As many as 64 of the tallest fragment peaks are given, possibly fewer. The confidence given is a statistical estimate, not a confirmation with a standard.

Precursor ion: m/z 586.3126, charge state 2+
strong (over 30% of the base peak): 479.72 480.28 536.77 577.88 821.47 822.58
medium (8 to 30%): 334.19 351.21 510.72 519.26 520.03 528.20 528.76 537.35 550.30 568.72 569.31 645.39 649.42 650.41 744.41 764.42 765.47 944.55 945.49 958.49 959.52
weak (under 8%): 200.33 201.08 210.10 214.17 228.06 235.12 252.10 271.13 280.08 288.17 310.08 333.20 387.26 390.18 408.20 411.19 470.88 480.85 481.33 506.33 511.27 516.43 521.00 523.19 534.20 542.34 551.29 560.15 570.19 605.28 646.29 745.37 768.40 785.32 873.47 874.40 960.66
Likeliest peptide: VNHGDVYVIR (confidence 99%)
Monoisotopic mass: 1170.6146 Da
Cleavages seen: 8 of 9
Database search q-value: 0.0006
Residues the ladder does not order: I9-R10
Identified fragments:
214.17 b2
271.13 y2-NH3
288.17 y2
333.20 b3-H2O
334.19 b3-NH3
351.21 b3
387.26 y3
390.18 b4-H2O
408.20 b4
411.19 y7^2+
479.72 y8^2+
523.19 b5
536.77 y9^2+
550.30 y4
551.29 y4 isotope
605.28 b6-NH3
649.42 y5
650.41 y5 isotope
764.42 y6
768.40 b7-NH3
785.32 b7
821.47 y7
822.58 y7 isotope
958.49 y8
959.52 y8 isotope

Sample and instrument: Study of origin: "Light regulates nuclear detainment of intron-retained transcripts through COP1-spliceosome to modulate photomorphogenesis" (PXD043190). This one is from Arabidopsis thaliana. The protein sample was treated with trypsin for digestion. Instrument: Orbitrap Fusion (fragmentation by HCD). Fragments were measured at unit resolution, so match them within 0.5 m/z.